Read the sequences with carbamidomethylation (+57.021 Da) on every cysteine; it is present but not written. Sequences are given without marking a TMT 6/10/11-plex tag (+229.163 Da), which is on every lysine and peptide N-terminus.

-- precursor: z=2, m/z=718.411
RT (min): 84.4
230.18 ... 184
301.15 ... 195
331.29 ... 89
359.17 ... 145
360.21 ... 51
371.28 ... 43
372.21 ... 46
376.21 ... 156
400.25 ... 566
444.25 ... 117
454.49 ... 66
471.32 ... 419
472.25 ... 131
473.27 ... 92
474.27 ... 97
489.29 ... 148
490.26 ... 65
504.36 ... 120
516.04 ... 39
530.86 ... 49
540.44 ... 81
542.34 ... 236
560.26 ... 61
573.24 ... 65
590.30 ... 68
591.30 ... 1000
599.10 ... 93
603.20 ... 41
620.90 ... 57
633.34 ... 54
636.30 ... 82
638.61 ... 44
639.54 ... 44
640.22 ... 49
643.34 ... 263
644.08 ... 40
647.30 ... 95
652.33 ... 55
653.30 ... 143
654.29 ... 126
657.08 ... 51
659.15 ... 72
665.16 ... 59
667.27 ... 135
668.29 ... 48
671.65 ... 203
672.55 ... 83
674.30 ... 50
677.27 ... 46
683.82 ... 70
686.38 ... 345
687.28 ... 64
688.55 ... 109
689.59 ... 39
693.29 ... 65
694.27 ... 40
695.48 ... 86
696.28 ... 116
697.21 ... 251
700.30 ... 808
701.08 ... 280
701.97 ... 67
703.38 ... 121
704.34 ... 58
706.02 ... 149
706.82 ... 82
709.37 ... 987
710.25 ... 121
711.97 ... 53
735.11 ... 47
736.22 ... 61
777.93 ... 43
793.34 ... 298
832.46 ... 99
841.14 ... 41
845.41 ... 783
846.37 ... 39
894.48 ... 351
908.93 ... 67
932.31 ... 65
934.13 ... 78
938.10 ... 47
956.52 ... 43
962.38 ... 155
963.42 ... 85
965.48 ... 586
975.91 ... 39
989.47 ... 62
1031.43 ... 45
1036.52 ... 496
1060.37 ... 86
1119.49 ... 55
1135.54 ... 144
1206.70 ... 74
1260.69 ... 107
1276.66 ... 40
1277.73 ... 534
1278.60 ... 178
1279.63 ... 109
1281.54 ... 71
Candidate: AVAATSDSGAK - 99%
Mods: only the fixed ones
Calculated mass: 1434.8084 Da
Cleavages seen: 9 of 10
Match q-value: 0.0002
Protein: Cingulin-like 1 (Cgnl1, A0ABK0LKA5)
Position in protein: 501-511
Taxon: Rattus norvegicus
Order not shown by the fragments: S6-D7
Matched peaks: b1+ 301.15 | y1-NH3+ 359.17 | y1-NH3+ isotope 360.21 | a2+ 372.21 | y1+ 376.21 | b2+ 400.25 | b3+ 471.32 | b3+ isotope 472.25 | y3+ 504.36 | b4+ 542.34 | y4-H2O+ 573.24 | y4+ 591.30 | b5+ 643.34 | precursor-H2O++ 709.37 | y6+ 793.34 | b7+ 845.41 | b7+ isotope 846.37 | y7+ 894.48 | b8+ 932.31 | y8+ 965.48 | b9+ 989.47 | y9+ 1036.52 | b10+ 1060.37 | y10+ 1135.54

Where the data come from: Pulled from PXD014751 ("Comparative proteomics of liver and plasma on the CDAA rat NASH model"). The sample was prepared from Rattus norvegicus. Conditions of this sample: strain: Han Wistar (RjHan:WI); time: 12 weeks on diet; diet: CDAA and CSAA animals mixed in one TMT plex. The peptides come from proteins digested with trypsin. Acquisition details: instrument Orbitrap Fusion Lumos, fragmentation CID. Fragment masses are of low resolution, good to about 0.5 m/z.